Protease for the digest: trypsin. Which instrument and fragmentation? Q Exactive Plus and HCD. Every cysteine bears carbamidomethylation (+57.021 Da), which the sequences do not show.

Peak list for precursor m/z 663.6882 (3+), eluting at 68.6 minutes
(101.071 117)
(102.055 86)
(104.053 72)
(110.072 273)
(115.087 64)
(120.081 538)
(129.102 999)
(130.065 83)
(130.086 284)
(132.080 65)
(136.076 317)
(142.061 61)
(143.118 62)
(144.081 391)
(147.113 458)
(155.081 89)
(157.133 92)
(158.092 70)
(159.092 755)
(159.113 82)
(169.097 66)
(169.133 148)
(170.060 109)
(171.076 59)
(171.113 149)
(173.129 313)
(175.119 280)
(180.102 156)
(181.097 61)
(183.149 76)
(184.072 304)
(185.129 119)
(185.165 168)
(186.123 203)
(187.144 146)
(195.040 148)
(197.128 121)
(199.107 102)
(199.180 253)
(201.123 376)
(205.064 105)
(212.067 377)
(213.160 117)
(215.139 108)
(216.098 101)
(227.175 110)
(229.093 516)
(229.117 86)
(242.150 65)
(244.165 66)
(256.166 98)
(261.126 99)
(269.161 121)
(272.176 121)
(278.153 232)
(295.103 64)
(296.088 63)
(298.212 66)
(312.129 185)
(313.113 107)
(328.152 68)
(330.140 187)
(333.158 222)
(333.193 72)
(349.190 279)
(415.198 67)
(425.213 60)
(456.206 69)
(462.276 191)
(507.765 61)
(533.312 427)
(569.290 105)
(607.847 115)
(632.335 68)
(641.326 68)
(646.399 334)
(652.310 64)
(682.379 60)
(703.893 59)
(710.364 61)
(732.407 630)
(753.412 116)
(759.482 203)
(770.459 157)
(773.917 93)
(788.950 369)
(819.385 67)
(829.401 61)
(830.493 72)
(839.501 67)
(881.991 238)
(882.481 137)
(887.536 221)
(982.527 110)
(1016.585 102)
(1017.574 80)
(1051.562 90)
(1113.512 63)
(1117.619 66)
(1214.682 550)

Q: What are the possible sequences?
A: NNTLM(ox)GKPTEGALIALAMK
Certainty: 0.99

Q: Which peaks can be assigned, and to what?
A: 147.113 -> y1, 278.153 -> y2, 349.190 -> y3, 462.276 -> y4, 533.312 -> y5, 646.399 -> y6, 759.482 -> y7, 887.536 -> y9, 1016.585 -> y10, 1117.619 -> y11, 1214.682 -> y12, 607.847 -> y12²⁺, 773.917 -> y15²⁺, 229.093 -> b2, 330.140 -> b3, 129.102 -> y1-H2O, 130.086 -> y1-NH3, 261.126 -> y2-NH3, 212.067 -> b2-NH3, 312.129 -> b3-H2O, 313.113 -> b3-NH3, 425.213 -> b4-H2O, 242.150 -> int(GAL), 256.166 -> int(ALA), 298.212 -> int(ALI), 328.152 -> int(PTE), 333.158 -> int(M(ox)GK), 456.206 -> int(PTEGA), 569.290 -> int(PTEGAL), 102.055 -> imm E, 104.053 -> imm M

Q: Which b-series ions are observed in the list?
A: b2 and b3.